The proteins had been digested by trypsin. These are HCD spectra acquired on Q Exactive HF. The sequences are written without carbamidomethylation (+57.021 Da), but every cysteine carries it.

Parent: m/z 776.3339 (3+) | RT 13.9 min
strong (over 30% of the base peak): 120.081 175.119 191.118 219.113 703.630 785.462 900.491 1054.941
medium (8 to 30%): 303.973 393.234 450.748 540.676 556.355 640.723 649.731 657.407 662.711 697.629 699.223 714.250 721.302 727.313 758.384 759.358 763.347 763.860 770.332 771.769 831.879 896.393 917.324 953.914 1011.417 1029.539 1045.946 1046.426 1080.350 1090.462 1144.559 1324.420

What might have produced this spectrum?
FASDDEHDEHDEN(deam)GATGPVKR
Chance of being right: 99%
Next best: nothing close

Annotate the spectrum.
  120.081 immonium F
  175.119 y1
  191.118 a2
  219.113 b2
  393.234 y8²⁺
  450.748 y9²⁺
  556.355 y5
  640.723 b11-H2O²⁺
  649.731 b11²⁺
  657.407 y6
  703.630 y19³⁺
  714.250 b12²⁺
  727.313 y20³⁺
  763.347 y14²⁺
  770.332 parent-H2O³⁺
  771.769 b13²⁺
  785.462 y8
  831.879 y15²⁺
  896.393 y16²⁺
  900.491 y9
  917.324 b8
  953.914 y17²⁺
  1011.417 y18²⁺
  1029.539 y10
  1045.946 y19-H2O²⁺
  1046.426 y19-NH3²⁺
  1054.941 y19²⁺
  1090.462 y20²⁺
  1144.559 y11